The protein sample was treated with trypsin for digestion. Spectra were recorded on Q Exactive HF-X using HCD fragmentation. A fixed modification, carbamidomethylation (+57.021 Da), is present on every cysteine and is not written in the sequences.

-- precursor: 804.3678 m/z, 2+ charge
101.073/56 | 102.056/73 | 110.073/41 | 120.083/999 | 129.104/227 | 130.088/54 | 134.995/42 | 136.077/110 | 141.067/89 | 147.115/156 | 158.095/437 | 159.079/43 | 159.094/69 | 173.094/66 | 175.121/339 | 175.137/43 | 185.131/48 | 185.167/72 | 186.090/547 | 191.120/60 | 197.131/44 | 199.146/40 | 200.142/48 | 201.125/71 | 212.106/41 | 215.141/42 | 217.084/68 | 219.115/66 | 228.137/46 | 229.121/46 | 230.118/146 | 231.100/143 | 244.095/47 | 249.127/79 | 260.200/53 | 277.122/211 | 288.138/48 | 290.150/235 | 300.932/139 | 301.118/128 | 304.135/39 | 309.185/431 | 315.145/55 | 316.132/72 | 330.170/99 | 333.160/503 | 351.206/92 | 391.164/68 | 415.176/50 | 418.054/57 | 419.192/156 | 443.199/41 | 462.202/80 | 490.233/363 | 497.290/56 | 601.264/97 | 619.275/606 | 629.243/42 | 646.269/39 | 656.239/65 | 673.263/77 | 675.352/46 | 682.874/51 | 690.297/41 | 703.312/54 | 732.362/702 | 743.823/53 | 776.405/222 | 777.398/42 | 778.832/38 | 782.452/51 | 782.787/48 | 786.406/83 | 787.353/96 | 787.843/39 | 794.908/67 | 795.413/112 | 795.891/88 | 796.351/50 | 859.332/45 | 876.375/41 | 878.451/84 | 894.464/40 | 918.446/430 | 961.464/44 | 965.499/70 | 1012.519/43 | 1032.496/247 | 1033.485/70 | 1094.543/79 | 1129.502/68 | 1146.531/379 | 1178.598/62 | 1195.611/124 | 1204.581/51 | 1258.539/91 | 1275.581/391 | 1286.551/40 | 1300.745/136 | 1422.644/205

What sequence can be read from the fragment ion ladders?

Neutral precursor mass: 1606.721 Da, from m/z 804.3678 at charge 2+.

y series, reading in from the C-terminus, initial value water plus a proton (19.018):
y1 175.121: +156.103 = R
y2 290.150: +115.029 = D
y3 419.192: +129.042 = E
y4 490.233: +71.041 = A
y5 619.275: +129.042 = E
y6 732.362: +113.087 = L/I
y7 918.446: +186.084 = W
y8 1032.496: +114.050 = N
y9 1146.531: +114.035 = N
y10 1275.581: +129.050 = E
y11 1422.644: +147.063 = F
The last y ion falls 185.08 short of MH+, which corresponds to possibly A + N, or G + Q

The b-ion series, read from the N-terminus, with a start of 1.007 (one proton):
b2 186.090: +185.083 = possibly A + N, or G + Q
b3 333.160: +147.070 = F
b4 462.202: +129.042 = E
b6 690.297: +228.095 = possibly D + L/I, or E + V, or M + P, or N + N
b7 876.375: +186.078 = W

Together the steps give (185.083 Da)FENNWLEAEDR, with each open stretch written as its mass. Each L may be isoleucine.

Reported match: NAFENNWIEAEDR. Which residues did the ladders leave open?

The gap of 185.083 is NA, calculated 185.080.
Whole peptide: calculated 1606.701 Da, measured 1606.721.

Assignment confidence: 0.99
Labelled peaks:
ion	m/z
y_1	175.121
y_2	290.150
y_3	419.192
y_4	490.233
y_5	619.275
y_6	732.362
y_7	918.446
y_8	1032.496
y_9	1146.531
y_10	1275.581
y_11	1422.644
b_2	186.090
b_3	333.160
b_4	462.202
b_6	690.297
b_7	876.375
y_5-18	601.264
y_9-17	1129.502
y_10-17	1258.539
y_11-17^2	703.312
b_3-18	315.145
b_3-17	316.132
b_6-17	673.263
a_2	158.095
int(AF-28)	191.120
int(AF)	219.115
int(EN)	244.095
int(FE-28)	249.127
int(FE)	277.122
int(FEN)	391.164
int(NNW)	415.176
imm E	102.056
imm F	120.083
imm W	159.094